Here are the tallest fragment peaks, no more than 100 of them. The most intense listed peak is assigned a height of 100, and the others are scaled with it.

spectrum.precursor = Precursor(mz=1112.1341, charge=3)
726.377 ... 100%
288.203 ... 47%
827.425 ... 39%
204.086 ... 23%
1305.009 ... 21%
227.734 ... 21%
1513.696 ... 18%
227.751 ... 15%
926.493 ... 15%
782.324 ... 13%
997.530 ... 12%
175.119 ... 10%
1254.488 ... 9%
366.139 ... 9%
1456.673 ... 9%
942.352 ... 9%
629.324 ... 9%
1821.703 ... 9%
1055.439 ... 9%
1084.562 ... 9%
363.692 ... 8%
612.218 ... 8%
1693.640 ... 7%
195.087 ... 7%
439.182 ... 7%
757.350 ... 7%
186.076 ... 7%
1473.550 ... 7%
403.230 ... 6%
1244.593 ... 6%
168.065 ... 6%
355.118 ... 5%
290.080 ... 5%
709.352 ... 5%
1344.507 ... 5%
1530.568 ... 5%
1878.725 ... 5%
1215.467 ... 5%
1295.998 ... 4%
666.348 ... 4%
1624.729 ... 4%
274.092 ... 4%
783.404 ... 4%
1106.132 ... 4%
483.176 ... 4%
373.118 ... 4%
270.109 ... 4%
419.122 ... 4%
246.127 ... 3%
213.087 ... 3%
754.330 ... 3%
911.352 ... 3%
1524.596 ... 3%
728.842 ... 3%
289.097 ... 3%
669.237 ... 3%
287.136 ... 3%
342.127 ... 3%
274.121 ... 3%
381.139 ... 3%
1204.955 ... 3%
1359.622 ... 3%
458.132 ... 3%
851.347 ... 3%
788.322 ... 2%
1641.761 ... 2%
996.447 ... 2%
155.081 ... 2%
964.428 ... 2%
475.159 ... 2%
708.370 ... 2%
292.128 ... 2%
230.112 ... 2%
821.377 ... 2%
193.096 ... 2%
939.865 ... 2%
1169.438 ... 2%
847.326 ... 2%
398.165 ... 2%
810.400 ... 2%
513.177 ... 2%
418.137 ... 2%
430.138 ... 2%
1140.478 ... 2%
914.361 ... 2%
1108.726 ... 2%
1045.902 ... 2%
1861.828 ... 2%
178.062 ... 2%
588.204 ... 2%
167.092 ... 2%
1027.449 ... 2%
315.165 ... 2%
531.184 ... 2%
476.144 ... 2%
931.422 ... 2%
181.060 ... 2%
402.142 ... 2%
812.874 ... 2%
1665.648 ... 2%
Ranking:
  GHC[Carbamidomethyl]QEGLC[Carbamidomethyl]IC[Carbamidomethyl]EEGYQGPDC[Carbamidomethyl]SAVTPPEDLR (prob. 99%)
PTMs: carbamidomethylation on C3, carbamidomethylation on C8, carbamidomethylation on C10 and carbamidomethylation on C19
Formula: C135H208N40O51S4
Theoretical neutral mass: 3333.3795 Da
Backbone bonds with an ion: 26 of 28
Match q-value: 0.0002
Observed mass: 3333.380 Da
Order not shown by the fragments: G1-H2, P25-E26
Assigned peaks:
  155.081 int GP
  167.092 a2+
  175.119 y1+
  178.062 b3++
  195.087 b2+
  213.087 int PD
  246.127 int LC[Carbamidomethyl]-CO
  270.109 int GPD
  274.121 int LC[Carbamidomethyl]
  288.203 y2+
  289.097 int C[Carbamidomethyl]Q
  290.080 int C[Carbamidomethyl]E
  292.128 int YQ
  315.165 y5++
  342.127 int PED
  355.118 b3+
  363.692 y6++
  373.118 int PDC[Carbamidomethyl]
  398.165 int QGPD
  403.230 y3+
  418.137 int C[Carbamidomethyl]QE
  419.122 int C[Carbamidomethyl]EE
  430.138 int GPDC[Carbamidomethyl]
  439.182 int PPED
  475.159 int C[Carbamidomethyl]QEG
  476.144 int C[Carbamidomethyl]EEG
  483.176 b4+
  531.184 int PDC[Carbamidomethyl]SA
  612.218 b5+
  629.324 y5+
  669.237 b6+
  708.370 y6-H2O+
  709.352 y6-NH3+
  726.377 y6+
  728.842 y13++
  754.330 a7+
  757.350 y14++
  782.324 b7+
  810.400 y7-NH3+
  812.874 y15-NH3++
  821.377 y15++
  827.425 y7+
  847.326 b14++
  911.352 b15++
  914.361 a8+
  926.493 y8+
  931.422 y17++
  939.865 b16++
  942.352 b8+
  997.530 y9+
  1027.449 a9+
  1045.902 b18++
  1055.439 b9+
  1084.562 y10+
  1106.132 p-H2O+++
  1140.478 y20++
  1169.438 b20++
  1204.955 b21++
  1215.467 b10+
  1244.593 y11+
  1254.488 b22++
  1295.998 b23-H2O++
  1305.009 b23++
  1344.507 b11+
  1359.622 y12+
  1456.673 y13+
  1473.550 b12+
  1513.696 y14+
  1530.568 b13+
  1624.729 y15-NH3+
  1641.761 y15+
  1665.648 a14+
  1693.640 b14+
  1821.703 b15+
  1861.828 y17+
  1878.725 b16+

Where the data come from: The digest was prepared with trypsin. Fragmentation = HCD.